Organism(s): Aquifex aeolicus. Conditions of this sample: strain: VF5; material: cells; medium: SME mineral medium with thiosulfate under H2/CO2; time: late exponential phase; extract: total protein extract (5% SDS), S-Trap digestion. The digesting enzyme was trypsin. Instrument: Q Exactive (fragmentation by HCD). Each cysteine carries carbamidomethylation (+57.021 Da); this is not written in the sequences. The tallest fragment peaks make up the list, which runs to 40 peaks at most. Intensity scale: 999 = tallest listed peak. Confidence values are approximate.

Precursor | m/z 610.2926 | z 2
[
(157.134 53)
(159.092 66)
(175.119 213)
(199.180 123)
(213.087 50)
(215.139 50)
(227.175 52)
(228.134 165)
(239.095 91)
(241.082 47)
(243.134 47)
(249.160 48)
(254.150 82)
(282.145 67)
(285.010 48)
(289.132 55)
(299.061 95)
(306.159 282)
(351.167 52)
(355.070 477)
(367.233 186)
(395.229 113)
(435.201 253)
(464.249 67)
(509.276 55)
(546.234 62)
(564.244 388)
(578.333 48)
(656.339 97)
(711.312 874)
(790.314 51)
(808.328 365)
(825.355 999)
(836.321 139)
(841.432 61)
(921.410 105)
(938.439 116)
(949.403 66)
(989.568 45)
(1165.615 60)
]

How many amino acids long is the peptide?
It contains 10 residues.

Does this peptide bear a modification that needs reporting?
Yes, list cyclisation to pyroglutamate on the N-terminus.

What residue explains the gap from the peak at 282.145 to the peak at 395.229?
Gap 113.084: leucine or isoleucine (L/I), residue mass 113.084.

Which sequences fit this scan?
[Gln->pyro-Glu]-QGLLNFEEMR (firm)

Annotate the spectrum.
175.119 [y1+ +R], 306.159 [y2+ +M], 435.201 [y3+ +E], 564.244 [y4+ +E], 711.312 [y5+ +F], 825.355 [y6+ +N], 938.439 [y7+ +L], 282.145 [b3+ +[Gln->pyro-Glu]-QGL], 395.229 [b4+ +L], 509.276 [b5+ +N], 656.339 [b6+ +F], 289.132 [y2-NH3+], 546.234 [y4-H2O+], 808.328 [y6-NH3+], 921.410 [y7-NH3+], 254.150 [a3+], 367.233 [a4+], 199.180 [internal-LL-CO], 227.175 [internal-LL], 228.134 [internal-LN]

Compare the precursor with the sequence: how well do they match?
Referenced to the computed m/z of 610.2924, the error is +0.3 ppm.

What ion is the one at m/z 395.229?
mz=395.229; ion=b4+; description=the first 4 residues (QGLL), charge 1+